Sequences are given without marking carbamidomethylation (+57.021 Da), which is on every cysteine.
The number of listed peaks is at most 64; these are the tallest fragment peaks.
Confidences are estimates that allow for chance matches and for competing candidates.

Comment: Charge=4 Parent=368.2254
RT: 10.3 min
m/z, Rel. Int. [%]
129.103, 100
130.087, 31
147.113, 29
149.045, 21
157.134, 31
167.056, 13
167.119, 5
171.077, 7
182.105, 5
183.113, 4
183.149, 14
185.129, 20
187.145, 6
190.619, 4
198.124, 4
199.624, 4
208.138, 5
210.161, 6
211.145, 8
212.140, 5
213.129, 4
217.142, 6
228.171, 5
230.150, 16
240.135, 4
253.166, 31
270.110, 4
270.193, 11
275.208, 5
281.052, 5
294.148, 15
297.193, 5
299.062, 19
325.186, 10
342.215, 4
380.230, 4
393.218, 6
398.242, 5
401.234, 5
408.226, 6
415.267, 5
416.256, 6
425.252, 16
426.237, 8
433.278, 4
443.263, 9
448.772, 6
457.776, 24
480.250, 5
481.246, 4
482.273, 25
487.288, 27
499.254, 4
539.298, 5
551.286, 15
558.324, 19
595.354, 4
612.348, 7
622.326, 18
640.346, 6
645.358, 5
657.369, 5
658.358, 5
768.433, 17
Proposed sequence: KVNTLIRPDGTKK
How sure: very high
Molecular formula: C64H116N20O19; Mass error: -0.0 ppm; Intensity explained: 45%; Bond coverage: 9 of 12; Residues whose order the peaks leave open: K1-V2, P8-D9, G10-T11
Peak annotations: 147.11 is y1 +K, 275.21 is y2 +K, 433.28 is y4 +GT, 217.14 is y4²⁺, 645.36 is y6 +PD, 401.23 is y7²⁺ +R, 457.78 is y8²⁺ +I, 228.17 is b2 +KV, 342.22 is b3 +N, 443.26 is b4 +T, 129.10 is y1-H2O, 130.09 is y1-NH3, 415.27 is y4-H2O, 416.26 is y4-NH3, 208.14 is y4-H2O²⁺, 448.77 is y8-H2O²⁺, 210.16 is b2-H2O, 211.15 is b2-NH3, 325.19 is b3-NH3, 425.25 is b4-H2O, 426.24 is b4-NH3, 213.13 is b4-H2O²⁺, 270.11 is int(PDG), 482.27 is int(IRPD), 499.25 is int(PDGTK)

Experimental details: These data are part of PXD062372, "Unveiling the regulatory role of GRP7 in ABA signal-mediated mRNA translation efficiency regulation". The sample is from Arabidopsis thaliana. The study examines how abscisic acid signalling regulates mRNA translation efficiency in Arabidopsis through the RNA-binding proteins GRP7 and GRP8. In this proteomics part, FLAG-tagged ribosomal protein eL18 was immunoprecipitated from transgenic seedlings to identify ribosome-associated proteins, with wild-type Col-0 seedlings as the negative control. Sample conditions: material: seedlings, 3 days old; strain: Col-0; genotype: pACTIN2::FLAG-eL18y transgenic; extract: anti-FLAG immunoprecipitate; method: in-gel digest, nanoLC-MS/MS Q Exactive. Protease used: trypsin. Fragmentation mode: HCD.